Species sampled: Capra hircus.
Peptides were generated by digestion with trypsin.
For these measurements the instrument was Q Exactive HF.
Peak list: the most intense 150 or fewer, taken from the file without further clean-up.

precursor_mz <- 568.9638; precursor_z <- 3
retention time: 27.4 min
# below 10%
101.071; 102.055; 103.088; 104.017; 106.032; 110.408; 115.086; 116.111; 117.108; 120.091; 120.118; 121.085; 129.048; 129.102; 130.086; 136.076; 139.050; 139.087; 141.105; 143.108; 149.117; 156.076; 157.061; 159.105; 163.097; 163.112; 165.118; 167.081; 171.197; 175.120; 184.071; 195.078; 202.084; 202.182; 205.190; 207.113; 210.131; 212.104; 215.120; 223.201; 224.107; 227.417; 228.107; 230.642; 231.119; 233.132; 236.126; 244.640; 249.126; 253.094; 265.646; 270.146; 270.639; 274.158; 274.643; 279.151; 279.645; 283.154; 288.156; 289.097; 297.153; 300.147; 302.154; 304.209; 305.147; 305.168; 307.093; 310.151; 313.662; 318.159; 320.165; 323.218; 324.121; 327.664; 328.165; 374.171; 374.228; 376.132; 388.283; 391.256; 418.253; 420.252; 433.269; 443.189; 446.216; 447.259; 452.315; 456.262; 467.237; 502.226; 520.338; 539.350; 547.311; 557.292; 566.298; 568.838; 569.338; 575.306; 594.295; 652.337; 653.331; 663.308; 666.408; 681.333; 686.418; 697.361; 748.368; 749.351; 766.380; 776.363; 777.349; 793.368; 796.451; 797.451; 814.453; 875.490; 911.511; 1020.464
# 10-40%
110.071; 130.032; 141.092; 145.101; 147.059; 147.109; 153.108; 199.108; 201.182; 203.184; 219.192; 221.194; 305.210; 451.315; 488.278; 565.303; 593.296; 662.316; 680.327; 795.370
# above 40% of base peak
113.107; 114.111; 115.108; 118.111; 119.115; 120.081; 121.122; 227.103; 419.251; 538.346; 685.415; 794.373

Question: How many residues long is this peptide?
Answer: 9 residues.

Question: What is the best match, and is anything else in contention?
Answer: (+304.21)-NC(+71.04)SNPEFSK(+304.21)
Confidence: highly likely, 90%
Runners-up: nothing close

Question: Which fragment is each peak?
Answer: immonium E 102.055; reporter ion 113.107; reporter ion 114.111; reporter ion 115.108; reporter ion 116.111; reporter ion 117.108; reporter ion 118.111; reporter ion 119.115; reporter ion 120.118; reporter ion 121.122; intact tag 305.210; internal PEF 374.171; a1 391.256; b1 419.251; b1 isotope 420.252; y1 451.315; y1 isotope 452.315; y5^2+ 456.262; y2-18 520.338; y2 538.346; y2 isotope 539.350; a2 565.303; b2 593.296; b2 isotope 594.295; a3 652.337; b3-18 662.316; b3-17 663.308; b3 680.327; b3 isotope 681.333; y3 685.415; y3 isotope 686.418; a4 766.380; b4-18 776.363; b4-17 777.349; b4 794.373; b4 isotope 795.370; y4-18 796.451; y4-18 isotope 797.451; y4 814.453; y5 911.511; b6 1020.464

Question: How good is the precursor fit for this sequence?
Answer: The calculated m/z equals 568.9660; accordingly, the error equals -3.9 ppm.

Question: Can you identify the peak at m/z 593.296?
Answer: The ion at m/z 593.296 is b2, corresponding to the first 2 residues (NC), charge 1+.